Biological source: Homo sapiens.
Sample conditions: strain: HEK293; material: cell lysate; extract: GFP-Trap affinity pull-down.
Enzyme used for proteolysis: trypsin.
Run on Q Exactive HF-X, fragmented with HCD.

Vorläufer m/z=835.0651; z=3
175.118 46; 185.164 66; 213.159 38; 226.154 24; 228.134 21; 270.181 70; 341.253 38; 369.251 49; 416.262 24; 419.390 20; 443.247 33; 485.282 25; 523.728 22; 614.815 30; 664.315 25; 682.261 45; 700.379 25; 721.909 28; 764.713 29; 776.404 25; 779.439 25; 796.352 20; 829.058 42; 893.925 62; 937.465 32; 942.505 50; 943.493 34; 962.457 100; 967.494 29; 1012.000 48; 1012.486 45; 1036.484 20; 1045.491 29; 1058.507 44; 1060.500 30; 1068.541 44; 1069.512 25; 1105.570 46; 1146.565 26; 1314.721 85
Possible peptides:
#1 QERLEEMFPDEVDTPRDVAAR | fairly high, 90%
Modified residues: none | Formula: C105H167N31O38S | Precursor error: -3.0 ppm | Explained intensity: 16% | Protein match: Pre-rRNA-processing protein TSR1 homolog (TSR1, Q2NL82) | Protein positions: 477-497 | Order taken from the database: Q1-R3, L4-D10, E11-D13, T14-D17, V18-A20
Assigned peaks:
175.118  y1
416.262  y4
443.247  y8++
523.728  b8-NH3++
614.815  y11++
829.058  prec-H2O+++
1036.484  y18-H2O++
1045.491  y18++
Probable second peptide in the scan: LVGVLVHSGQASGGHYYSYIIQR [z=3] - b2 213.159, b3 270.181, b4 369.251, y6 779.439, y7 942.505, y8 1105.570